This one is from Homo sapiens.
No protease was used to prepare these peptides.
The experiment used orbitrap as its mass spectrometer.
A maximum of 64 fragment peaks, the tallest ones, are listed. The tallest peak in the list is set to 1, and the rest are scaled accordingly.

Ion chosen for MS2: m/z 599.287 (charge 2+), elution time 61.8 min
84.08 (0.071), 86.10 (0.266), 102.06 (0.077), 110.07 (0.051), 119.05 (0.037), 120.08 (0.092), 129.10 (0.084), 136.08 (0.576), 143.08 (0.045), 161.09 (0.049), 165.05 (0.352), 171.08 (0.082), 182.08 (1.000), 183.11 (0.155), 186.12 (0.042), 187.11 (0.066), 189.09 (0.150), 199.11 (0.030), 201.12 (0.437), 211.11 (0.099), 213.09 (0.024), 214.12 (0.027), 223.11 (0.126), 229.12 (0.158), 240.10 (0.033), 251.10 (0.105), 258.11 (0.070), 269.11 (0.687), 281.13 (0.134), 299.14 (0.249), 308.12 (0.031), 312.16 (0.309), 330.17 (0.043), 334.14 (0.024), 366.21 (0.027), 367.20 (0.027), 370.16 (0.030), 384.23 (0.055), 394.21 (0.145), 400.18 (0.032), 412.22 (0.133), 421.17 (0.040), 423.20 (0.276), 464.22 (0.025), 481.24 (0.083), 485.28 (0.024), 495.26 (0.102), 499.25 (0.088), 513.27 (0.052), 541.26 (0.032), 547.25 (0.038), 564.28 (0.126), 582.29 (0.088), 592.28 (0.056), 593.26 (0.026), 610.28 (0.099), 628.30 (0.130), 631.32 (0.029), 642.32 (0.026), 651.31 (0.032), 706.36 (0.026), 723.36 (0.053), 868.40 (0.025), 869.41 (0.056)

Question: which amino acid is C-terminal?
Y (tyrosine).

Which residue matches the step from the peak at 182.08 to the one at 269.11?
Gap 87.03: serine (S), residue mass 87.03.

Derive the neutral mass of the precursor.
Take the m/z, subtract 1.00728, multiply what remains by 2, and you get 1196.559 Da.

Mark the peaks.
182.08 (y1), 269.11 (y2), 370.16 (y3), 868.40 (y8), 229.12 (b2), 330.17 (b3), 541.26 (b5), 628.30 (b6), 251.10 (y2-H2O), 211.11 (b2-H2O), 312.16 (b3-H2O), 610.28 (b6-H2O), 723.36 (b7-H2O), 102.06 (a1), 201.12 (a2), 513.27 (a5), 161.09 (int. ST-CO), 171.08 (int. ST-H2O), 189.09 (int. ST), 199.11 (int. TP), 281.13 (int. PNS-H2O), 299.14 (int. PNS), 400.18 (int. TPNS), 412.22 (int. VTPN), 499.25 (int. PNSLS), 86.10 (immonium L/I), 136.08 (immonium Y)

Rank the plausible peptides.
EVTPNSLSTSY
Confidence: confident

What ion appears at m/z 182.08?
m/z 182.08, ion y1, the last residue (Y), charge 1+.

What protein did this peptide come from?
Ankyrin repeat and KH domain-containing protein 1 (ANKHD1, Q8IWZ3), residues 1651 to 1661.